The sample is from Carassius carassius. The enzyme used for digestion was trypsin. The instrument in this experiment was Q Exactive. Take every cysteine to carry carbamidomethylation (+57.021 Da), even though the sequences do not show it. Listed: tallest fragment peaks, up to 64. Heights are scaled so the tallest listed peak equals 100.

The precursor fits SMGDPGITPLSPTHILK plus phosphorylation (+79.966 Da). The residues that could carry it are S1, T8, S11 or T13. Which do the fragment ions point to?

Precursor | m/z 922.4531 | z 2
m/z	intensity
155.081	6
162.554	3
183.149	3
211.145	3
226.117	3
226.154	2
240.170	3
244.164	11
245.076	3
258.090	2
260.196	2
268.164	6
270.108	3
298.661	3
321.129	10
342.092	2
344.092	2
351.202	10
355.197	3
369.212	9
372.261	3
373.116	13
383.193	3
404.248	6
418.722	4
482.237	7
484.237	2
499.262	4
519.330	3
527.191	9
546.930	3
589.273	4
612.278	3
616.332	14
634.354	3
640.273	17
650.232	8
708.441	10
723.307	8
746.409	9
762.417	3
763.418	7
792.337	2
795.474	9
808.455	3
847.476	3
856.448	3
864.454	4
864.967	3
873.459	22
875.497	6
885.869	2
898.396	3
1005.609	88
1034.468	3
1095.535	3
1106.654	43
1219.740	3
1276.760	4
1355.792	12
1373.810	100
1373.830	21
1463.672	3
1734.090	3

So it is S1: S(+79.97)MGDPGITPLSPTHILK. y10 at 1106.654, y12 at 1276.760 and y13 at 1373.810 can be explained by S1 but not by T8. Agreement with y9 at 1005.609, y10 at 1106.654 and y13 at 1373.810 is found for S1 but not for S11. The evidence from y9 at 1005.609, y10 at 1106.654 and y13 at 1373.810 fits S1 and not T13.

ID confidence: high, 99%
Peak labels: 155.081 -> int. PG, 183.149 -> int. PL-CO, 211.145 -> int. PL, 258.090 -> b3-H3PO4, 260.196 -> y2, 268.164 -> int. PGI, 270.108 -> int. GDP, 369.212 -> int. PGIT, 373.116 -> b4-H3PO4, 383.193 -> int. DPGI, 527.191 -> b6-H3PO4, 640.273 -> b7-H3PO4, 708.441 -> y6, 795.474 -> y7, 873.459 -> parent-H3PO4++, 1005.609 -> y9, 1106.654 -> y10, 1219.740 -> y11, 1276.760 -> y12, 1355.792 -> y13-H2O, 1373.810 -> y13